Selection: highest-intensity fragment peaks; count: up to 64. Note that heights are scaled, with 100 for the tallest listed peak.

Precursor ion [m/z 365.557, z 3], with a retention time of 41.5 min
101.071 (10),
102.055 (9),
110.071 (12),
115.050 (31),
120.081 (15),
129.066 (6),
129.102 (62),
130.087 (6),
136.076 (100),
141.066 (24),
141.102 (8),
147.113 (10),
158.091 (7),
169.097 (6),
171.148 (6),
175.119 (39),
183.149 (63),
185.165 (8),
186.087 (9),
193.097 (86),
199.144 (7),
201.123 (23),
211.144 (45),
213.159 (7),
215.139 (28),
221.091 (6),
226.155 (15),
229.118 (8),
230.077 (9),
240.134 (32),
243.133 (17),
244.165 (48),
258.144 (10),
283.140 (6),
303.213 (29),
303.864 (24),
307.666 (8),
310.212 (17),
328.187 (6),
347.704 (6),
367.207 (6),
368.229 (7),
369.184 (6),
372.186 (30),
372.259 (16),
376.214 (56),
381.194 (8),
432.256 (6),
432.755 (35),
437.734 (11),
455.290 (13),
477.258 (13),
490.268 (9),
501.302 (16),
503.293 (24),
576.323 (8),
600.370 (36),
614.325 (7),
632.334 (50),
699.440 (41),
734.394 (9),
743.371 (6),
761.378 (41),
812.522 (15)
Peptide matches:
1. GGAPLVVEKPK: 99%
PTMs: none | Calculated mass: 1093.6495 Da | Backbone bonds with an ion: 9 of 10 | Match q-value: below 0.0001 | Source protein: Eukaryotic translation initiation factor 3 subunit C (DPMN_006469, A0A9D4MRZ6) | Observed mass: 1093.649 Da | Order not shown by the fragments: none
Explained peaks:
101.071 (10) <unknown>,
102.055 (9) <immonium E>,
110.071 (12) <unknown>,
115.050 (31) <b2>,
120.081 (15) <unknown>,
129.066 (6) <unknown>,
129.102 (62) <y1-H2O>,
130.087 (6) <y1-NH3>,
136.076 (100) <unknown>,
141.066 (24) <unknown>,
141.102 (8) <unknown>,
147.113 (10) <y1>,
158.091 (7) <a3>,
169.097 (6) <unknown>,
171.148 (6) <unknown>,
175.119 (39) <unknown>,
183.149 (63) <unknown>,
185.165 (8) <unknown>,
186.087 (9) <b3>,
193.097 (86) <unknown>,
199.144 (7) <unknown>,
201.123 (23) <unknown>,
211.144 (45) <unknown>,
213.159 (7) <unknown>,
215.139 (28) <unknown>,
221.091 (6) <unknown>,
226.155 (15) <y2-H2O>,
229.118 (8) <unknown>,
230.077 (9) <unknown>,
240.134 (32) <unknown>,
243.133 (17) <unknown>,
244.165 (48) <y2>,
258.144 (10) <unknown>,
283.140 (6) <b4>,
303.213 (29) <unknown>,
303.864 (24) <y8+++>,
307.666 (8) <unknown>,
310.212 (17) <unknown>,
328.187 (6) <unknown>,
347.704 (6) <unknown>,
367.207 (6) <unknown>,
368.229 (7) <unknown>,
369.184 (6) <unknown>,
372.186 (30) <unknown>,
372.259 (16) <y3>,
376.214 (56) <unknown>,
381.194 (8) <unknown>,
432.256 (6) <unknown>,
432.755 (35) <unknown>,
437.734 (11) <unknown>,
455.290 (13) <y8++>,
477.258 (13) <unknown>,
490.268 (9) <unknown>,
501.302 (16) <y4>,
503.293 (24) <unknown>,
576.323 (8) <unknown>,
600.370 (36) <y5>,
614.325 (7) <unknown>,
632.334 (50) <unknown>,
699.440 (41) <y6>,
734.394 (9) <unknown>,
743.371 (6) <unknown>,
761.378 (41) <unknown>,
812.522 (15) <y7>

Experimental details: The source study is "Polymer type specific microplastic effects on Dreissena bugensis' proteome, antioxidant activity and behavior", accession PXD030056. Species sampled: Dreissena rostriformis bugensis. Quagga mussels (Dreissena bugensis) were exposed for nine days to microplastic particles of polyamide, polyethylene terephthalate, polystyrene or polylactic acid, or to ground mussel shell as a natural particle control. Behaviour, antioxidant enzyme activity and the digestive gland proteome were compared between exposure groups. Conditions of this sample: material: digestive gland. Proteins were cut into peptides with trypsin. Note that the instrument was Q Exactive HF-X.